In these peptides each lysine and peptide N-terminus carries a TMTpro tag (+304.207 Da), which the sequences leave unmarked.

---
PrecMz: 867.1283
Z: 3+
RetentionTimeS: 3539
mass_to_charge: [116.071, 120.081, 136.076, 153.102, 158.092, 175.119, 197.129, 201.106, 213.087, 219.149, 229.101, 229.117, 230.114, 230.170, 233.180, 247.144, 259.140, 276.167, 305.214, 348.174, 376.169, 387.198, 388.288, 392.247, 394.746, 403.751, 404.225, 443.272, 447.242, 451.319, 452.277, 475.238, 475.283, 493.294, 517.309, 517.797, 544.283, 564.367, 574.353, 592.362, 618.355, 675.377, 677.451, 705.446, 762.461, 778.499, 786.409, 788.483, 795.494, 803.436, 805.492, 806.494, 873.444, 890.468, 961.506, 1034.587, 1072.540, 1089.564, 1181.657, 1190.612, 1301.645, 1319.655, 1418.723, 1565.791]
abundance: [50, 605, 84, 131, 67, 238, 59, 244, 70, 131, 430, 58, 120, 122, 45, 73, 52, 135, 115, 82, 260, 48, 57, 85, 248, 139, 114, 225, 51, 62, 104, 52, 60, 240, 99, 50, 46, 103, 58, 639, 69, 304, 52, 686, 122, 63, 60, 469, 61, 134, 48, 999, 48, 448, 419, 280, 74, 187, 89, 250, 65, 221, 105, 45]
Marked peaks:
175.119 → y(1)+ +R
276.167 → y(2)+ +T
404.225 → y(3)+ +Q
517.309 → y(4)+ +L
618.355 → y(5)+ +T
675.377 → y(6)+ +G
803.436 → y(7)+ +Q
890.468 → y(8)+ +S
961.506 → y(9)+ +A
1089.564 → y(10)+ +Q
1190.612 → y(11)+ +T
1319.655 → y(12)+ +E
1418.723 → y(13)+ +V
1565.791 → y(14)+ +F
392.247 → b(1)+ +S
493.294 → b(2)+ +T
592.362 → b(3)+ +V
705.446 → b(4)+ +L
806.494 → b(5)+ +T
1034.587 → b(7)+ +PM
1181.657 → b(8)+ +F
158.092 → y(1)-NH3+
259.140 → y(2)-NH3+
387.198 → y(3)-NH3+
786.409 → y(7)-NH3+
873.444 → y(8)-NH3+
1072.540 → y(10)-NH3+
1301.645 → y(12)-H2O+
475.283 → b(2)-H2O+
574.353 → b(3)-H2O+
788.483 → b(5)-H2O+
564.367 → a(3)+
677.451 → a(4)+
778.499 → a(5)+
201.106 → int PM-CO
219.149 → int FV-CO
229.101 → int PM
229.117 → int VE
230.114 → int TQ
247.144 → int FV
376.169 → int PMF
475.238 → int PMFV
120.081 → F immonium
305.214 → tag ion
Top candidate: STVLTPMFVETQASQGTLQTR - high
Intensity explained: 83% | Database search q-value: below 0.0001 | Protein match: DNA-dependent protein kinase catalytic subunit (PRKDC, P78527) | Position in protein: 2599-2619 | Species: Homo sapiens | Neutral mass: 2598.363 Da

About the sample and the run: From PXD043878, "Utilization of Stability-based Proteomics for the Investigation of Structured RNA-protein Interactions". Organism: Homo sapiens. Sample details: strain: LNCaP; material: nuclear lysate. The enzyme used for digestion was trypsin. The spectra come from Orbitrap Exploris 480, and fragmentation was by HCD.